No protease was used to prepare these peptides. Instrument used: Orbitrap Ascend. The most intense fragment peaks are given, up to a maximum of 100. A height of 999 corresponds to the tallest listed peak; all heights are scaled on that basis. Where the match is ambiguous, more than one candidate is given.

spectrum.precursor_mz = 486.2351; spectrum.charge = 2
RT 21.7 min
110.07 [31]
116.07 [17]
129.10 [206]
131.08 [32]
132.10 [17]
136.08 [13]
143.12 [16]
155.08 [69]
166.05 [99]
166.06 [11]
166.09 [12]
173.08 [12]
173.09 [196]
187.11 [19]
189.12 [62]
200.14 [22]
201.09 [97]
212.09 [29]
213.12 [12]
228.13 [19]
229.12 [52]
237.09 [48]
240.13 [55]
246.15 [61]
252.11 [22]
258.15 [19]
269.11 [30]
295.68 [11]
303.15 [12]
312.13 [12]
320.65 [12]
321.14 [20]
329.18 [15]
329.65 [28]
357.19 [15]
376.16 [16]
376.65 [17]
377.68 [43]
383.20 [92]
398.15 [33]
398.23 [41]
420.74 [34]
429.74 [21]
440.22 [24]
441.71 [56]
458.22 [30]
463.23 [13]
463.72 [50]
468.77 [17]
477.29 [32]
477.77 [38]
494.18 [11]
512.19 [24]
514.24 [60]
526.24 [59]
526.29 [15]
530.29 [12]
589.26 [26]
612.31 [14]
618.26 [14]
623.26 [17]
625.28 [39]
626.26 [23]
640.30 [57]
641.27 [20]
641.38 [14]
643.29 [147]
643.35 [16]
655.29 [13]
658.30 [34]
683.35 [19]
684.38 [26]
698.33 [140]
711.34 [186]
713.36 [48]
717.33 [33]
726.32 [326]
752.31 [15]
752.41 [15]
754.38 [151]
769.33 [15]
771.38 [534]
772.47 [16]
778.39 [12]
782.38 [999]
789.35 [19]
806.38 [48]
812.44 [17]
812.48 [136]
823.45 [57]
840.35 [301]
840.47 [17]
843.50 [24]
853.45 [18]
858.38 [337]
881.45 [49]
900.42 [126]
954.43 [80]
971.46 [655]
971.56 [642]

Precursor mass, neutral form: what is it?
970.456 Da, from (m/z − 1.00728) × 2.

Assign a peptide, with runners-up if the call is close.
AEKEMHNL (99%)

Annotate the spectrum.
| m/z | ion |
|---|---|
| 110.07 | immonium H |
| 132.10 | y1 |
| 173.09 | a2 |
| 201.09 | b2 |
| 228.13 | y2-H2O |
| 229.12 | y2-NH3 |
| 246.15 | y2 |
| 329.18 | b3 |
| 377.68 | y6-NH3++ |
| 383.20 | y3 |
| 398.15 | internal-EMH |
| 441.71 | y7-H2O++ |
| 458.22 | b4 |
| 512.19 | internal-EMHN |
| 514.24 | y4 |
| 526.24 | internal-KEMH |
| 589.26 | b5 |
| 625.28 | y5-H2O |
| 626.26 | y5-NH3 |
| 643.29 | y5 |
| 698.33 | a6 |
| 726.32 | b6 |
| 771.38 | y6 |
| 900.42 | y7 |
| 971.46 | p |

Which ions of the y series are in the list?
y1, y2, y3, y4, y5, y6 and y7.

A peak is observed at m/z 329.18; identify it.
That's b3 at m/z 329.18, in other words the first 3 residues (AEK), charge 1+.

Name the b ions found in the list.
b2, b3, b4, b5 and b6.